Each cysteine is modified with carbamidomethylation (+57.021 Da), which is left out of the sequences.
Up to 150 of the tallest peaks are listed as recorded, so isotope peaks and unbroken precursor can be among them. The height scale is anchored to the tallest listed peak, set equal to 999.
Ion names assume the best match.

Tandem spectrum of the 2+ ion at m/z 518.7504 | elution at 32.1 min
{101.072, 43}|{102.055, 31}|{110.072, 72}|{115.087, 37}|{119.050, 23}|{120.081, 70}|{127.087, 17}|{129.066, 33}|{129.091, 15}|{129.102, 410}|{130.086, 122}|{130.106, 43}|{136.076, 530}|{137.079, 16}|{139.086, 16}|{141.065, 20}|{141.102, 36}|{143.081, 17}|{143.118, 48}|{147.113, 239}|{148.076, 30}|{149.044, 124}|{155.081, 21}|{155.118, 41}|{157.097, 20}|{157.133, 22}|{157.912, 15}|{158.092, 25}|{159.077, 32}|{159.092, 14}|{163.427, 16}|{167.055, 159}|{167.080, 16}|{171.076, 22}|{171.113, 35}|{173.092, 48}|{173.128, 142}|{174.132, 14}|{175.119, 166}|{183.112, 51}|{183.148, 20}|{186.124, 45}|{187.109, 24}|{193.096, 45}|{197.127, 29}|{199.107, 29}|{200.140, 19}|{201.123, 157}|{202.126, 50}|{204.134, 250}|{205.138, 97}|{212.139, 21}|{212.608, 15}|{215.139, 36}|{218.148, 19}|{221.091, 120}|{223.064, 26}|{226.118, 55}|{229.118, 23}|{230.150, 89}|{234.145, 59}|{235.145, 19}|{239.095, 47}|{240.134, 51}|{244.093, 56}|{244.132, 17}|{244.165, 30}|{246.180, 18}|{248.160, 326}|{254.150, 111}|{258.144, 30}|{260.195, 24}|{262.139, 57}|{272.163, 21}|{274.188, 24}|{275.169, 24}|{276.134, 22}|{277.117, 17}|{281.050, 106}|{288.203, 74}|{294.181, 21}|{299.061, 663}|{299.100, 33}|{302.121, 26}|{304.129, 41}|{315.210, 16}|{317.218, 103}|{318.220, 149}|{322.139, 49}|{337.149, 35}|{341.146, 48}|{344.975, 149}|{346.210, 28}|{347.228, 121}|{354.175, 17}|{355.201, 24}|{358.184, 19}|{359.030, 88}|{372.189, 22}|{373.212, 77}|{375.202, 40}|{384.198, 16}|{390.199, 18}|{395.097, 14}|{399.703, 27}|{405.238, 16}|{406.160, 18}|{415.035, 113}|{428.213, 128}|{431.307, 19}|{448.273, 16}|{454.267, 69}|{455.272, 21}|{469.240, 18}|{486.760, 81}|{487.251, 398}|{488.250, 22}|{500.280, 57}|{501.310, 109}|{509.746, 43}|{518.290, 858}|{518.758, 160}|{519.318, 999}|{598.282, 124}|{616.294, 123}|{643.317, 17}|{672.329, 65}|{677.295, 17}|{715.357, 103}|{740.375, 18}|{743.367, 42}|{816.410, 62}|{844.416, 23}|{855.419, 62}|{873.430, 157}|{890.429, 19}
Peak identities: y1 +K 147.113, y2 +D 262.139, y3 +Q 390.199, y4 +P 487.251, y4++ 244.132, y5 +E 616.294, y6 +V 715.357, y6++ 358.184, y7 +T 816.410, y8 +G 873.430, b2 +YG 221.091, b3 +T 322.139, y1-H2O 129.102, y1-NH3 130.086, y3-H2O 372.189, y4-H2O 469.240, y5-H2O 598.282, y7-H2O++ 399.703, y8-H2O 855.419, y8-H2O++ 428.213, b3-H2O 304.129, a2 193.096, parent-H2O++ 509.746, internal GTV-H2O 240.134, internal GTV 258.144, internal PQD 341.146, Q immonium 101.072, E immonium 102.055, Y immonium 136.076, y1-H2O 13C 130.106, Y immonium 13C 137.079, y4 13C 488.250
ID: YGTVEPQDK
Estimated probability: 99%
Modified residues: none
Calculated monoisotopic mass: 1035.4873 Da
Mass error: -1.0 ppm
Matched intensity: 29%
Bonds covered: 8 of 8
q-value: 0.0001
Organism: Mus musculus

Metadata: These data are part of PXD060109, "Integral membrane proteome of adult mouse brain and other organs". The sample was sourced from Mus musculus. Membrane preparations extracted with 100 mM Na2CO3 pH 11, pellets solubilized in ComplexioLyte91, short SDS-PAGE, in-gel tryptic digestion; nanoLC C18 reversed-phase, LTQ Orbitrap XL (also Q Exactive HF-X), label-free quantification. Conditions of this sample: genotype: wild type; material: bladder; extract: integral membrane fraction (carbonate-extracted); time: adult. Proteins were subjected to digestion with trypsin.